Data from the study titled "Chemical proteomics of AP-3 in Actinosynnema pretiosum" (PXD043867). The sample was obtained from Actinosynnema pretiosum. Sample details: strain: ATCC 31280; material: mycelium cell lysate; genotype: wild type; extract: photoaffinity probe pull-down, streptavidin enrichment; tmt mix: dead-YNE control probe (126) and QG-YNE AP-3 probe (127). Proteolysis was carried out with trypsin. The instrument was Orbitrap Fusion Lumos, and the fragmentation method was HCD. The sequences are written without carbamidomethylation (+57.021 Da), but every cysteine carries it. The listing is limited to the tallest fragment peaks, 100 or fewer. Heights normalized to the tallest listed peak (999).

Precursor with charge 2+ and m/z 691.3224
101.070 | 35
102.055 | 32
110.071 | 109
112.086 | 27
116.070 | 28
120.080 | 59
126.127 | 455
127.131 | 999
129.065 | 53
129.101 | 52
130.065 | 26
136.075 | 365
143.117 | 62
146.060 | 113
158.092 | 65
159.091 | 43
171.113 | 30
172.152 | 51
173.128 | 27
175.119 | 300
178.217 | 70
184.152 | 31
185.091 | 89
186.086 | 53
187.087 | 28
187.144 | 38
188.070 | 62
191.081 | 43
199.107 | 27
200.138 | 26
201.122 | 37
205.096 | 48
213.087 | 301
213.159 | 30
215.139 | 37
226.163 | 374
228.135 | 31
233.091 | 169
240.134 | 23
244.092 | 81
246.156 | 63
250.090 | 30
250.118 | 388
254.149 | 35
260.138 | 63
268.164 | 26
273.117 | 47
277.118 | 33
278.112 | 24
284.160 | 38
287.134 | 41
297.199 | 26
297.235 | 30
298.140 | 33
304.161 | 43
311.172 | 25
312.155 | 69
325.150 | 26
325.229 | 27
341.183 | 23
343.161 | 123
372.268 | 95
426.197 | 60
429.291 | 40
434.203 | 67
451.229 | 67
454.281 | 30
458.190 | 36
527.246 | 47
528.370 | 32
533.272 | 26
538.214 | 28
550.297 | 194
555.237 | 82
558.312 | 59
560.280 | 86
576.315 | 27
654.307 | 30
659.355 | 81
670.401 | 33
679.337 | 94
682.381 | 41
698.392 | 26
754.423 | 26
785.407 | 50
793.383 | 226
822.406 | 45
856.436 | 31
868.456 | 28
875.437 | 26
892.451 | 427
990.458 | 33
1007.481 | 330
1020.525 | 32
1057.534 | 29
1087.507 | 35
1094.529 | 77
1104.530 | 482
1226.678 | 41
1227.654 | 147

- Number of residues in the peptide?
  11 residues in total.

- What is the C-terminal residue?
  The residue is arginine (R).

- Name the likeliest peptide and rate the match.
  NYPDVNEVFER
Probability: 0.99
Other candidates: n/a

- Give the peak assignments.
  102.055 → imm. E
112.086 → imm. R-NH3
120.080 → imm. F
136.075 → imm. Y
158.092 → y(1)-NH3
175.119 → y(1)
250.118 → a(2)
278.112 → b(2)
287.134 → y(2)-NH3
304.161 → y(2)
312.155 → int PDV
325.150 → int VNE-H2O
343.161 → int VNE
426.197 → int PDVN
434.203 → y(3)-NH3
451.229 → y(3)
458.190 → int DVNE
533.272 → y(4)-NH3
550.297 → y(4)
555.237 → int PDVNE
654.307 → int PDVNEV
679.337 → y(5)
793.383 → y(6)
892.451 → y(7)
990.458 → y(8)-NH3
1007.481 → y(8)
1087.507 → y(9)-NH3
1104.530 → y(9)

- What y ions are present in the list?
  y1, y2, y3, y4, y5, y6, y7, y8 and y9.

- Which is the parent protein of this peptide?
  Isoleucine--tRNA ligase (ileS, A0AA45R309), residues 614 to 624.

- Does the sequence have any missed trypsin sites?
  None.

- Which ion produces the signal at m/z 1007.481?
  The peak at m/z 1007.481 is y(8): the last 8 residues (DVNEVFER), charge 1+.